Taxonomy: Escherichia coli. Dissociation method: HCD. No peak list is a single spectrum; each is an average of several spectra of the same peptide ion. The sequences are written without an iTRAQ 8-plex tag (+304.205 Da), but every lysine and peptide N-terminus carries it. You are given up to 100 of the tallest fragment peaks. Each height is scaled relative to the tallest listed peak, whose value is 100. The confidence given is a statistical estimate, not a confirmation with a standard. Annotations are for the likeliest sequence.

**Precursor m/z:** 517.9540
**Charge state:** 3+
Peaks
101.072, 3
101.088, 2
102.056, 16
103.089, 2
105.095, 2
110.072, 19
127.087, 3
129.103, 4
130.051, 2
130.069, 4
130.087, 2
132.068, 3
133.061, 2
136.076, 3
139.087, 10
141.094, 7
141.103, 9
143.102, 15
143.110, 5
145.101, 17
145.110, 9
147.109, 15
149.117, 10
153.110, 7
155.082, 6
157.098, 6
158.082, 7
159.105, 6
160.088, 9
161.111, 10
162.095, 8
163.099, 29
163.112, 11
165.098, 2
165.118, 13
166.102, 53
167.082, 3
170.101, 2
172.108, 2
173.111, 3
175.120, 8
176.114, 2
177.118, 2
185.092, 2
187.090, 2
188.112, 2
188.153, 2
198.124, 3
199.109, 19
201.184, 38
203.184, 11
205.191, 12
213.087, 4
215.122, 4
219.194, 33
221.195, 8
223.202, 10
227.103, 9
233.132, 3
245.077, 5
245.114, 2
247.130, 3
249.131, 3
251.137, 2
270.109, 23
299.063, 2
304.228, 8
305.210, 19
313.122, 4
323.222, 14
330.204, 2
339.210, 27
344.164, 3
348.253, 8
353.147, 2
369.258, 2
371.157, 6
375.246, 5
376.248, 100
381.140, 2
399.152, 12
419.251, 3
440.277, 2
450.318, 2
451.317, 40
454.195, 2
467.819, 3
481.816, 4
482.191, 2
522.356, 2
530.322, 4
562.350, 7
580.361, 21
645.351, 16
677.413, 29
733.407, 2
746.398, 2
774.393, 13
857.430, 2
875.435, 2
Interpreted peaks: 451.32 = y1+ +K; 580.36 = y2+ +E; 677.41 = y3+ +P; 339.21 = y3++; 376.25 = b1+ +A; 530.32 = b3+ +PG; 645.35 = b4+ +D; 774.39 = b5+ +E; 875.44 = b6+ +T; 562.35 = y2-H2O+; 330.20 = y3-H2O++; 857.43 = b6-H2O+; 348.25 = a1+; 746.40 = a5+; 270.11 = internal PGD; 399.15 = internal PGDE; 102.06 = Imm-E; 305.21 = whole tag
Putative peptide: APGDETPEK, probability 99%
PTMs: only the fixed ones | Elemental formula: C53[13C]14H110N16[15N]2O23 | Matched intensity: 37% | Bond coverage: 7 of 8 | From protein: Uncharacterized tRNA/rRNA methyltransferase YfiF (yfiF, P0AGJ5) | Protein's organism: Escherichia coli | Residues whose order the peaks leave open: P2-G3